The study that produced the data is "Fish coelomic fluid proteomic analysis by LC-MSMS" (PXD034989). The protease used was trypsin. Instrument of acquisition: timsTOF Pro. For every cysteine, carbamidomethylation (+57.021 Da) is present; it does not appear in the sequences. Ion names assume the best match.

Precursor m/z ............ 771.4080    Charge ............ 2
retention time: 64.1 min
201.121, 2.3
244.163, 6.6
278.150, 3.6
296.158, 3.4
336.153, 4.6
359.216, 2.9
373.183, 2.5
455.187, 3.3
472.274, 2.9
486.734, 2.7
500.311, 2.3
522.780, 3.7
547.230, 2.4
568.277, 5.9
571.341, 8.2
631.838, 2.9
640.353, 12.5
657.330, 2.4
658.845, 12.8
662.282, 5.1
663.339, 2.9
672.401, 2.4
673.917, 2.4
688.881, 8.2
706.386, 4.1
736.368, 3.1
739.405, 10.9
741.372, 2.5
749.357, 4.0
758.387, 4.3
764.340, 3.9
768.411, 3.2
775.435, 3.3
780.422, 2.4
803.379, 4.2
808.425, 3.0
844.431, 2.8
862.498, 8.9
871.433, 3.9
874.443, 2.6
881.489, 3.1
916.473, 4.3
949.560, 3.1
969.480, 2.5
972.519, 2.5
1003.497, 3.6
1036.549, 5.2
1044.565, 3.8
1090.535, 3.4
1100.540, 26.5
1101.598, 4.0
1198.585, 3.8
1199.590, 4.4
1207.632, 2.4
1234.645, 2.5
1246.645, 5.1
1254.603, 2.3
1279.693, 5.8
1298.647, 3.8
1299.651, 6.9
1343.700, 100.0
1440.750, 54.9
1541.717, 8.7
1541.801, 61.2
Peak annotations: 244.163 [y2], 278.150 [b3-H2O], 296.158 [b3], 472.274 [y4], 571.341 [y5], 663.339 [y12-H2O++], 739.405 [parent-CH4SO++], 749.357 [b7-H2O], 775.435 [y7], 1234.645 [b12-CH4SO], 1246.645 [y11], 1279.693 [y12-CH4SO], 1298.647 [b12], 1343.700 [y12], 1440.750 [y13], 1541.801 [parent]
Putative IDs:
1. TPPPLM[Oxidation]NGFVLDPK 99%
Modified residues: oxidation on M6
Elemental formula: C71H112N16O20S
Calculated monoisotopic mass: 1540.7960 Da
Precursor error: +3.6 ppm
Bonds covered: 7 of 13
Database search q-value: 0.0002
Precursor neutral mass: 1540.801 Da